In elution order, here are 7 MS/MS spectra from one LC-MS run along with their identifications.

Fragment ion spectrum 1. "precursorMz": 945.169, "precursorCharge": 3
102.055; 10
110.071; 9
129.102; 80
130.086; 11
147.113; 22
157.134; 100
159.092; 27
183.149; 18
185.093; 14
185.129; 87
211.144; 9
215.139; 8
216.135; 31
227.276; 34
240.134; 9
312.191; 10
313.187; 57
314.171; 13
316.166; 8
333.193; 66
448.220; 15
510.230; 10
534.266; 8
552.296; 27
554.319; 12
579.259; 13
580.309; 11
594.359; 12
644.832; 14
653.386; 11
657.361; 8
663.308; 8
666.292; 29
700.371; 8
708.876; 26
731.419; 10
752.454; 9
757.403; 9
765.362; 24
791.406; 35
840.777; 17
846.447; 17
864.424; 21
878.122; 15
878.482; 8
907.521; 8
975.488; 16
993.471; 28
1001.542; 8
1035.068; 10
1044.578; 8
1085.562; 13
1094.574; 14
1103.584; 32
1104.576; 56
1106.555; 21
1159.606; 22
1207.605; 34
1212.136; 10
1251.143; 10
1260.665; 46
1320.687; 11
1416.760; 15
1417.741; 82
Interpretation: ALEPSKPLAHDEKPITIEVVSMDWK (prob. 0.99)
Molecular formula: C128H205N31O39S
Fragment matches:
102.055; 10 = imm E
110.071; 9 = imm H
129.102; 80 = y1-H2O
130.086; 11 = y1-NH3
147.113; 22 = y1
157.134; 100 = a2
159.092; 27 = imm W
183.149; 18 = int(PL-CO)
185.093; 14 = int(PS)
185.129; 87 = b2
211.144; 9 = int(PL)
215.139; 8 = int(IT)
216.135; 31 = int(SK)
227.276; 34 = none
240.134; 9 = none
312.191; 10 = int(PIT)
313.187; 57 = int(PSK)
314.171; 13 = b3
316.166; 8 = y2-NH3
333.193; 66 = y2
448.220; 15 = y3
510.230; 10 = int(HDEK)
534.266; 8 = int(PLAHD)
552.296; 27 = none
554.319; 12 = int(PITIE)
579.259; 13 = y4
580.309; 11 = b11^2+
594.359; 12 = int(PSKPLA)
644.832; 14 = b12^2+
653.386; 11 = int(PITIEV)
657.361; 8 = none
663.308; 8 = int(PLAHDE)
666.292; 29 = y5
700.371; 8 = b13-NH3^2+
708.876; 26 = b13^2+
731.419; 10 = none
752.454; 9 = none
757.403; 9 = b14^2+
765.362; 24 = y6
791.406; 35 = none
840.777; 17 = y22^3+
846.447; 17 = none
864.424; 21 = y7
878.122; 15 = none
878.482; 8 = none
907.521; 8 = b9
975.488; 16 = none
993.471; 28 = y8
1001.542; 8 = none
1035.068; 10 = b19^2+
1044.578; 8 = b10
1085.562; 13 = none
1094.574; 14 = none
1103.584; 32 = none
1104.576; 56 = y19^2+
1106.555; 21 = y9
1159.606; 22 = b11
1207.605; 34 = y10
1212.136; 10 = y21^2+
1251.143; 10 = b23^2+
1260.665; 46 = y22^2+
1320.687; 11 = y11
1416.760; 15 = b13
1417.741; 82 = y12

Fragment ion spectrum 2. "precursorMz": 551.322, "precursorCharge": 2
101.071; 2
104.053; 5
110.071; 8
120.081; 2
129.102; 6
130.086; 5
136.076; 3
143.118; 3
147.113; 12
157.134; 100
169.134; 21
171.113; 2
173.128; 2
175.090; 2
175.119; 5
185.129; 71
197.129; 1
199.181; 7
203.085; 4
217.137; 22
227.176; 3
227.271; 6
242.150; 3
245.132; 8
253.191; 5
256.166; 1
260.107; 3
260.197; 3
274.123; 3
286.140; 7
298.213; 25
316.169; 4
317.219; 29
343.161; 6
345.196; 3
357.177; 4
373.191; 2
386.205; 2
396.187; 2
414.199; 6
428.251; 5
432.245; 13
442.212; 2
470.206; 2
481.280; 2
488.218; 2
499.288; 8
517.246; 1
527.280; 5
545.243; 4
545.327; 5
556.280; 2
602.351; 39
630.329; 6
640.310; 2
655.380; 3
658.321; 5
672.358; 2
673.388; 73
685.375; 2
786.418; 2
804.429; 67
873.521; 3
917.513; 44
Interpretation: ALLMAGLDGIK (prob. 0.99)
Molecular formula: C49H88N12O14S
Fragment matches:
101.071; 2 = none
104.053; 5 = imm M
110.071; 8 = none
120.081; 2 = none
129.102; 6 = y1-H2O
130.086; 5 = y1-NH3
136.076; 3 = none
143.118; 3 = int(GL-CO)
147.113; 12 = y1
157.134; 100 = a2
169.134; 21 = none
171.113; 2 = int(GL)
173.128; 2 = none
175.090; 2 = int(MA-CO)
175.119; 5 = none
185.129; 71 = b2
197.129; 1 = none
199.181; 7 = int(LL-CO)
203.085; 4 = int(MA)
217.137; 22 = int(LM-CO)
227.176; 3 = int(LL)
227.271; 6 = none
242.150; 3 = int(AGL)
245.132; 8 = int(LM)
253.191; 5 = none
256.166; 1 = none
260.107; 3 = int(MAG)
260.197; 3 = y2
274.123; 3 = none
286.140; 7 = int(GLD)
298.213; 25 = b3
316.169; 4 = int(LMA)
317.219; 29 = y3
343.161; 6 = int(GLDG)
345.196; 3 = none
357.177; 4 = int(AGLD)
373.191; 2 = int(LMAG)
386.205; 2 = none
396.187; 2 = none
414.199; 6 = none
428.251; 5 = none
432.245; 13 = y4
442.212; 2 = none
470.206; 2 = none
481.280; 2 = none
488.218; 2 = none
499.288; 8 = none
517.246; 1 = none
527.280; 5 = none
545.243; 4 = none
545.327; 5 = y5
556.280; 2 = none
602.351; 39 = y6
630.329; 6 = none
640.310; 2 = none
655.380; 3 = y7-H2O
658.321; 5 = none
672.358; 2 = none
673.388; 73 = y7
685.375; 2 = none
786.418; 2 = y8-H2O
804.429; 67 = y8
873.521; 3 = none
917.513; 44 = y9

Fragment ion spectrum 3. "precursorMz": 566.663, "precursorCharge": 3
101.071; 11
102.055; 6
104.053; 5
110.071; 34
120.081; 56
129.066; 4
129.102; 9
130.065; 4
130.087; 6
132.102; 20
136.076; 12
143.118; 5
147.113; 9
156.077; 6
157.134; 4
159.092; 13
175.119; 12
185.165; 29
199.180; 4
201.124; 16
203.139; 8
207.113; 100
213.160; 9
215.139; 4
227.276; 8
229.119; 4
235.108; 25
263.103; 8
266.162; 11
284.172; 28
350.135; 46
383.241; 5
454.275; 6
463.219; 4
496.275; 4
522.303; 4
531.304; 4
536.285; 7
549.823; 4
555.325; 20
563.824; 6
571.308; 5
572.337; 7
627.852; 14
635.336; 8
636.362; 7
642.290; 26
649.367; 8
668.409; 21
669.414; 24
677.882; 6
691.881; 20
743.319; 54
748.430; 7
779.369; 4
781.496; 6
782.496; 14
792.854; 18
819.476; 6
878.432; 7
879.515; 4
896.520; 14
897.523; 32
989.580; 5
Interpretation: LGVEHLVALGHQQIAL (prob. 0.98)
Molecular formula: C77H128N22O21
Fragment matches:
101.071; 11 = imm Q
102.055; 6 = imm E
104.053; 5 = none
110.071; 34 = imm H
120.081; 56 = none
129.066; 4 = none
129.102; 9 = none
130.065; 4 = none
130.087; 6 = none
132.102; 20 = y1
136.076; 12 = none
143.118; 5 = a2
147.113; 9 = none
156.077; 6 = none
157.134; 4 = none
159.092; 13 = none
175.119; 12 = none
185.165; 29 = none
199.180; 4 = none
201.124; 16 = none
203.139; 8 = y2
207.113; 100 = none
213.160; 9 = none
215.139; 4 = none
227.276; 8 = none
229.119; 4 = none
235.108; 25 = none
263.103; 8 = none
266.162; 11 = none
284.172; 28 = none
350.135; 46 = none
383.241; 5 = none
454.275; 6 = none
463.219; 4 = none
496.275; 4 = none
522.303; 4 = none
531.304; 4 = none
536.285; 7 = b5
549.823; 4 = none
555.325; 20 = none
563.824; 6 = b11^2+
571.308; 5 = none
572.337; 7 = y5
627.852; 14 = b12^2+
635.336; 8 = none
636.362; 7 = none
642.290; 26 = none
649.367; 8 = b6
668.409; 21 = none
669.414; 24 = none
677.882; 6 = none
691.881; 20 = b13^2+
743.319; 54 = none
748.430; 7 = b7
779.369; 4 = none
781.496; 6 = none
782.496; 14 = none
792.854; 18 = none
819.476; 6 = b8
878.432; 7 = none
879.515; 4 = none
896.520; 14 = none
897.523; 32 = none
989.580; 5 = b10

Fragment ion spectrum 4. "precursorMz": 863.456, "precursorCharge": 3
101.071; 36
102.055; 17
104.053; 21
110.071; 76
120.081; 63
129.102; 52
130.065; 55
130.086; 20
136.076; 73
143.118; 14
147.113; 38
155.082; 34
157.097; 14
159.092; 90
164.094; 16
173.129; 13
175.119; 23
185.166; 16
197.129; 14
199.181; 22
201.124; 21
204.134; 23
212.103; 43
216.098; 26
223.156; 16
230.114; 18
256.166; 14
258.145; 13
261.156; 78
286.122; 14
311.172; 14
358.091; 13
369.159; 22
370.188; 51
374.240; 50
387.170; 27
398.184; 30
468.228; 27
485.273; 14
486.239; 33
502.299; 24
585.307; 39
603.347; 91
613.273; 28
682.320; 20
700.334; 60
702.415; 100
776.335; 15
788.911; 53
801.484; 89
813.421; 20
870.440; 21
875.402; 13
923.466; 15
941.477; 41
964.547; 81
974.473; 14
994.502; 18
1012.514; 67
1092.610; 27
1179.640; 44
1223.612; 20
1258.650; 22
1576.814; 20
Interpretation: PGMTVVDLGAAPGGWSQYVVTQIGGK (prob. 0.90)
Molecular formula: C116H182N30O35S
Fragment matches:
101.071; 36 = imm Q
102.055; 17 = none
104.053; 21 = imm M
110.071; 76 = none
120.081; 63 = none
129.102; 52 = y1-H2O
130.065; 55 = none
130.086; 20 = y1-NH3
136.076; 73 = imm Y
143.118; 14 = none
147.113; 38 = y1
155.082; 34 = b2
157.097; 14 = none
159.092; 90 = imm W
164.094; 16 = none
173.129; 13 = int(TV-CO)
175.119; 23 = none
185.166; 16 = none
197.129; 14 = none
199.181; 22 = none
201.124; 21 = int(TV)
204.134; 23 = y2
212.103; 43 = int(PGG)
216.098; 26 = int(SQ)
223.156; 16 = none
230.114; 18 = int(TQ)
256.166; 14 = none
258.145; 13 = none
261.156; 78 = y3
286.122; 14 = b3
311.172; 14 = none
358.091; 13 = none
369.159; 22 = b4-H2O
370.188; 51 = none
374.240; 50 = y4
387.170; 27 = b4
398.184; 30 = int(PGGW)
468.228; 27 = b5-H2O
485.273; 14 = y5-NH3
486.239; 33 = b5
502.299; 24 = y5
585.307; 39 = b6
603.347; 91 = y6
613.273; 28 = int(PGGWSQ)
682.320; 20 = b7-H2O
700.334; 60 = b7
702.415; 100 = y7
776.335; 15 = none
788.911; 53 = y15^2+
801.484; 89 = y8
813.421; 20 = b8
870.440; 21 = b9
875.402; 13 = none
923.466; 15 = b10-H2O
941.477; 41 = b10
964.547; 81 = y9
974.473; 14 = none
994.502; 18 = b11-H2O
1012.514; 67 = b11
1092.610; 27 = y10
1179.640; 44 = y11
1223.612; 20 = b14
1258.650; 22 = none
1576.814; 20 = y15

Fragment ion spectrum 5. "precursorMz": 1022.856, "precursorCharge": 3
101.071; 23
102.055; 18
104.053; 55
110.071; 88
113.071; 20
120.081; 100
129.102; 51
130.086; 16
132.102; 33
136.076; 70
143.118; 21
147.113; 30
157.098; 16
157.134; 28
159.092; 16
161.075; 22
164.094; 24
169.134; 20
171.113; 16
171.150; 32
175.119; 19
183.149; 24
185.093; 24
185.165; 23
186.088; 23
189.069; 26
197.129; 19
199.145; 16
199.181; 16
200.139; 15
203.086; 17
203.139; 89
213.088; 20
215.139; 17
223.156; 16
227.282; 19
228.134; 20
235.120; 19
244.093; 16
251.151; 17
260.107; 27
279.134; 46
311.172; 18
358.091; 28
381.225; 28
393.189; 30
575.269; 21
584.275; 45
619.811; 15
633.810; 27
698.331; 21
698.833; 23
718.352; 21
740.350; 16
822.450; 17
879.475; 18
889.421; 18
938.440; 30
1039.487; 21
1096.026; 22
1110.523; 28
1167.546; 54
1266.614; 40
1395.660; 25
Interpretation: TPGHPEVGYTAGVETTTGPLGQGIANAVGMAI (prob. 0.90)
Molecular formula: C133H212N36O45S
Fragment matches:
101.071; 23 = imm Q
102.055; 18 = imm E
104.053; 55 = imm M
110.071; 88 = imm H
113.071; 20 = none
120.081; 100 = none
129.102; 51 = int(VG-CO)
130.086; 16 = none
132.102; 33 = y1
136.076; 70 = imm Y
143.118; 21 = none
147.113; 30 = none
157.098; 16 = int(VG)
157.134; 28 = none
159.092; 16 = none
161.075; 22 = int(GM-CO)
164.094; 24 = none
169.134; 20 = none
171.113; 16 = a2
171.150; 32 = none
175.119; 19 = none
183.149; 24 = none
185.093; 24 = none
185.165; 23 = none
186.088; 23 = int(GQ)
189.069; 26 = int(GM)
197.129; 19 = none
199.145; 16 = none
199.181; 16 = none
200.139; 15 = none
203.086; 17 = int(MA)
203.139; 89 = y2
213.088; 20 = none
215.139; 17 = none
223.156; 16 = none
227.282; 19 = none
228.134; 20 = a3
235.120; 19 = int(HP)
244.093; 16 = none
251.151; 17 = none
260.107; 27 = int(GMA)
279.134; 46 = none
311.172; 18 = none
358.091; 28 = none
381.225; 28 = none
393.189; 30 = b4
575.269; 21 = b12-H2O^2+
584.275; 45 = b12^2+
619.811; 15 = none
633.810; 27 = b13^2+
698.331; 21 = b14^2+
698.833; 23 = b14^2+ M+1
718.352; 21 = b7
740.350; 16 = none
822.450; 17 = none
879.475; 18 = none
889.421; 18 = none
938.440; 30 = b9
1039.487; 21 = b10
1096.026; 22 = b23-NH3^2+
1110.523; 28 = b11
1167.546; 54 = b12
1266.614; 40 = b13
1395.660; 25 = b14

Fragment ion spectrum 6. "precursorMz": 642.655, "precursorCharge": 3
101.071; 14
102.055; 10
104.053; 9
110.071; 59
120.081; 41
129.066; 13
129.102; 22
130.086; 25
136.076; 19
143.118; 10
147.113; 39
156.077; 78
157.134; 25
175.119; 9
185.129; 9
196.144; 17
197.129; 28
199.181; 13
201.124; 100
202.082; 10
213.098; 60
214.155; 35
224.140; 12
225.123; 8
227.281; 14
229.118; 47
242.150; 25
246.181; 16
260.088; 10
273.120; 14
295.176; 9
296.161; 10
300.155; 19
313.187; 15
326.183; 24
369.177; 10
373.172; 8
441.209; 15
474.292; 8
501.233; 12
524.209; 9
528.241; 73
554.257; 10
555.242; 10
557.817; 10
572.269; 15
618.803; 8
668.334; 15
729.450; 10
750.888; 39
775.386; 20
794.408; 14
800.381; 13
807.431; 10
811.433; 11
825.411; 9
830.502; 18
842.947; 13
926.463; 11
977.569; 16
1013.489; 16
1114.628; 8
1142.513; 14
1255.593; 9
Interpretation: DLANSAIDLSDGLISDLGH (prob. 0.99)
Molecular formula: C81H132N22O32
Fragment matches:
101.071; 14 = none
102.055; 10 = none
104.053; 9 = none
110.071; 59 = imm H
120.081; 41 = none
129.066; 13 = none
129.102; 22 = none
130.086; 25 = none
136.076; 19 = none
143.118; 10 = none
147.113; 39 = none
156.077; 78 = y1
157.134; 25 = int(LA-CO)
175.119; 9 = none
185.129; 9 = int(LA)
196.144; 17 = none
197.129; 28 = none
199.181; 13 = none
201.124; 100 = a2
202.082; 10 = int(NS)
213.098; 60 = y2
214.155; 35 = none
224.140; 12 = none
225.123; 8 = none
227.281; 14 = none
229.118; 47 = b2
242.150; 25 = none
246.181; 16 = none
260.088; 10 = int(SDG)
273.120; 14 = int(ANS)
295.176; 9 = none
296.161; 10 = none
300.155; 19 = b3
313.187; 15 = none
326.183; 24 = y3
369.177; 10 = none
373.172; 8 = int(LSDG)
441.209; 15 = y4
474.292; 8 = none
501.233; 12 = b5
524.209; 9 = none
528.241; 73 = y5
554.257; 10 = b6-H2O
555.242; 10 = b6-NH3
557.817; 10 = none
572.269; 15 = b6
618.803; 8 = none
668.334; 15 = b7-NH3
729.450; 10 = none
750.888; 39 = none
775.386; 20 = none
794.408; 14 = none
800.381; 13 = b8
807.431; 10 = none
811.433; 11 = y8
825.411; 9 = none
830.502; 18 = none
842.947; 13 = none
926.463; 11 = y9
977.569; 16 = none
1013.489; 16 = y10
1114.628; 8 = none
1142.513; 14 = none
1255.593; 9 = none

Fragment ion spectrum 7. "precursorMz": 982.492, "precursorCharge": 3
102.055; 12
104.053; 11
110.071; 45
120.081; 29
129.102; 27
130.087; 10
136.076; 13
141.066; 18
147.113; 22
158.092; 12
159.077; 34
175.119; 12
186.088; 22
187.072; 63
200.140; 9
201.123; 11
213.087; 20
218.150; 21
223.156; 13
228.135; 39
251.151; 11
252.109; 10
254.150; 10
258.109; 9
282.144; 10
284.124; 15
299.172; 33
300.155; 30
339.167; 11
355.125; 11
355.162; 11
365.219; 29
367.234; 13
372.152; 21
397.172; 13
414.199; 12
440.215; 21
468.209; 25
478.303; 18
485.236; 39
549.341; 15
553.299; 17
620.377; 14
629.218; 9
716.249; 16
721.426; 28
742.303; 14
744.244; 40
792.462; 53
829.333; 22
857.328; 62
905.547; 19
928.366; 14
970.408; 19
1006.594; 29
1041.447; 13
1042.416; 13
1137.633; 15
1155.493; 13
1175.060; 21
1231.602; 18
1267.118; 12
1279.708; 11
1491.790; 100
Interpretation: GELNAIDMDMNHIPDAAMTIATAALFAK (prob. 0.90)
Molecular formula: C127H205N33O41S3
Fragment matches:
102.055; 12 = imm E
104.053; 11 = imm M
110.071; 45 = imm H
120.081; 29 = imm F
129.102; 27 = y1-H2O
130.087; 10 = y1-NH3
136.076; 13 = none
141.066; 18 = none
147.113; 22 = y1
158.092; 12 = int(NA-CO)
159.077; 34 = a2
175.119; 12 = none
186.088; 22 = int(NA)
187.072; 63 = b2
200.140; 9 = y2-H2O
201.123; 11 = y2-NH3
213.087; 20 = int(PD)
218.150; 21 = y2
223.156; 13 = int(HI-CO)
228.135; 39 = int(LN)
251.151; 11 = int(HI)
252.109; 10 = int(NH)
254.150; 10 = none
258.109; 9 = int(DAA)
282.144; 10 = b3-H2O
284.124; 15 = int(PDA)
299.172; 33 = int(LNA)
300.155; 30 = b3
339.167; 11 = none
355.125; 11 = none
355.162; 11 = int(PDAA)
365.219; 29 = y3
367.234; 13 = none
372.152; 21 = none
397.172; 13 = b4-NH3
414.199; 12 = b4
440.215; 21 = none
468.209; 25 = b5-NH3
478.303; 18 = y4
485.236; 39 = b5
549.341; 15 = y5
553.299; 17 = none
620.377; 14 = y6
629.218; 9 = none
716.249; 16 = none
721.426; 28 = y7
742.303; 14 = none
744.244; 40 = none
792.462; 53 = y8
829.333; 22 = none
857.328; 62 = none
905.547; 19 = y9
928.366; 14 = none
970.408; 19 = none
1006.594; 29 = y10
1041.447; 13 = none
1042.416; 13 = none
1137.633; 15 = y11
1155.493; 13 = none
1175.060; 21 = none
1231.602; 18 = none
1267.118; 12 = none
1279.708; 11 = y13
1491.790; 100 = y15

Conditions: Cleaved with trypsin. The fragments were produced by HCD.